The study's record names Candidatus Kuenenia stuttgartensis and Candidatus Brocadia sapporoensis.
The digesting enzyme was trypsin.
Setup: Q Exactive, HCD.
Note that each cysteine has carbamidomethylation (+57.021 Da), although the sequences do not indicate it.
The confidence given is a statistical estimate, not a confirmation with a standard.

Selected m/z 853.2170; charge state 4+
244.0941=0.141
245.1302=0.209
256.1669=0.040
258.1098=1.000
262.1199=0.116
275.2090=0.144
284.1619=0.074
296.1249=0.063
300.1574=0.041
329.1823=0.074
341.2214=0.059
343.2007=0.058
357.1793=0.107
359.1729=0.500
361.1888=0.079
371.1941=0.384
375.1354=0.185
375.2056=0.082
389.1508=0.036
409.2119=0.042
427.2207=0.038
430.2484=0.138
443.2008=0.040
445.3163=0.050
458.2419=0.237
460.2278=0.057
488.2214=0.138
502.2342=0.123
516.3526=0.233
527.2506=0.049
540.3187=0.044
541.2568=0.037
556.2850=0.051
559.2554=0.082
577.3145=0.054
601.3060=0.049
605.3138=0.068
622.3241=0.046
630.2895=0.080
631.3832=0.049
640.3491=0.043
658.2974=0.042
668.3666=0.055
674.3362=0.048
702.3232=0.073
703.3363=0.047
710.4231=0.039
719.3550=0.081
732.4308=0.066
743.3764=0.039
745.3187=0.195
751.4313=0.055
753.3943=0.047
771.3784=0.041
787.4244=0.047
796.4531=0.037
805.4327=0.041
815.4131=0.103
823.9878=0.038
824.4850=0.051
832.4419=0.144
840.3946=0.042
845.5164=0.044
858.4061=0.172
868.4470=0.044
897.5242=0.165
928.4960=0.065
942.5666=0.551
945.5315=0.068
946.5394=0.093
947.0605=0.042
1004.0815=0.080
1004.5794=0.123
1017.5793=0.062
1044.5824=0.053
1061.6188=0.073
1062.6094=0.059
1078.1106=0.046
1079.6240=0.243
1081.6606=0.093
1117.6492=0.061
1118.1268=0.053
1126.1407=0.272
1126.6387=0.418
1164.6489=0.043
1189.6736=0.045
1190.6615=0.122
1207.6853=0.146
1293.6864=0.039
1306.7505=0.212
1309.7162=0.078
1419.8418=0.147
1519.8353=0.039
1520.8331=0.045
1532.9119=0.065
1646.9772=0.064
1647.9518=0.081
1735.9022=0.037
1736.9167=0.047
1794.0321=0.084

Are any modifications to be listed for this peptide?
The answer is no.

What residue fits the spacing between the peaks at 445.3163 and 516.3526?
Gap 71.0363: alanine (A), residue mass 71.0371.

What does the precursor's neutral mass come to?
M = (m/z − 1.00728) × 4 = 3408.839 Da.

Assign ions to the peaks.
y(2) 275.2090 | y(4) 445.3163 | y(5) 516.3526 | y(6) 631.3832 | y(7) 732.4308 | y(8) 845.5164 | y(9) 942.5666 | y(10) 1079.6240 | y(10)^2 540.3187 | y(11) 1207.6853 | y(12) 1306.7505 | y(13) 1419.8418 | y(13)^2 710.4231 | y(14) 1532.9119 | y(15) 1646.9772 | y(15)^2 823.9878 | y(16) 1794.0321 | y(16)^2 897.5242 | y(17)^2 947.0605 | y(18)^2 1004.0815 | y(20)^2 1126.1407 | b(3) 258.1098 | b(4) 371.1941 | b(5) 502.2342 | b(6) 559.2554 | b(7) 630.2895 | b(8) 745.3187 | b(9) 858.4061 | y(10)-H2O 1061.6188 | y(10)-NH3 1062.6094 | y(11)-H2O 1189.6736 | y(11)-NH3 1190.6615 | b(9)-H2O 840.3946 | a(4) 343.2007 | internal-GAD 244.0941 | internal-PF 245.1302 | internal-AAL 256.1669 | internal-FN 262.1199 | internal-ADI 300.1574 | internal-NLL 341.2214 | internal-GADI 357.1793 | internal-PFN 359.1729 | internal-FNV 361.1888 | internal-MGAD 375.1354 | internal-FNL 375.2056 | internal-PLTD 427.2207 | internal-PFNV 458.2419 | internal-PFNVF 605.3138 | internal-PFNVFN 719.3550 | y(15)^2 M+1 824.4850 | y(18)^2 M+1 1004.5794 | y(20)^2 M+1 1126.6387

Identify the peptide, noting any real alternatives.
DAALMGADISTIPFNVFNLLVQHPLTDAGIKK
Estimated probability: 0.99
Runners-up: none in contention

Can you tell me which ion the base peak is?
The peak at m/z 258.1098 is the ion b(3), which here means the first 3 residues (DAA), charge 1+.